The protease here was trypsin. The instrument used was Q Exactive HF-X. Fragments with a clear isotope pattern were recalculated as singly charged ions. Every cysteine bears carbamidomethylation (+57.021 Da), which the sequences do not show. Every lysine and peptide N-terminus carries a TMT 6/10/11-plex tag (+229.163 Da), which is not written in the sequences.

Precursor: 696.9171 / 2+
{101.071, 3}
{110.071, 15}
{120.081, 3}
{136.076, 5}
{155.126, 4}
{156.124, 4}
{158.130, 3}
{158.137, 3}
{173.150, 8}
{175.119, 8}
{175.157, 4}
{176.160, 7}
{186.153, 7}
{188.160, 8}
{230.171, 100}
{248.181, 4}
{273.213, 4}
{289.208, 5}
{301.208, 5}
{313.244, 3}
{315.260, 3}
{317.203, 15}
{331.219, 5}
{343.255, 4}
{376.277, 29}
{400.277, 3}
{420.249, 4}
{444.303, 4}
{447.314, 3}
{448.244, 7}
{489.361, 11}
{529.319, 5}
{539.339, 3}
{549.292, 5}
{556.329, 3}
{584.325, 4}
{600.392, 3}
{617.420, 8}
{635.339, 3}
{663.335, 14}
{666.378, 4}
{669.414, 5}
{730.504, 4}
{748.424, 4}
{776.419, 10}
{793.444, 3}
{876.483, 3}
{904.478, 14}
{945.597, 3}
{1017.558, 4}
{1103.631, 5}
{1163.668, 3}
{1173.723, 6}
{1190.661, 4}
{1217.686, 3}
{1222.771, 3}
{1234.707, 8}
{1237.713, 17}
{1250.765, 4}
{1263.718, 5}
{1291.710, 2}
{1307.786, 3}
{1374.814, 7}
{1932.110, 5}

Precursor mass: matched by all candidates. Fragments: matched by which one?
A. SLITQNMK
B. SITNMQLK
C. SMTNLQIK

Which one? C, SMTNLQIK. Matching b and y ions: 3 for A, 7 for B and 12 for C.

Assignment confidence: confident, 99%
Fragment ions: tag ion (230.171); y1 (376.277); b1 (317.203); b4 (663.335); b6 (904.478); y2 (489.361); b5 (776.419); y3 (617.420); b2 (448.244); b3 (549.292); a1 (289.208); a5 (748.424); a2 (420.249); b7 (1017.558); y4 (730.504); a4 (635.339); imm. Q (101.071); y3-NH3 (600.392); y6 (945.597); a6 (876.483)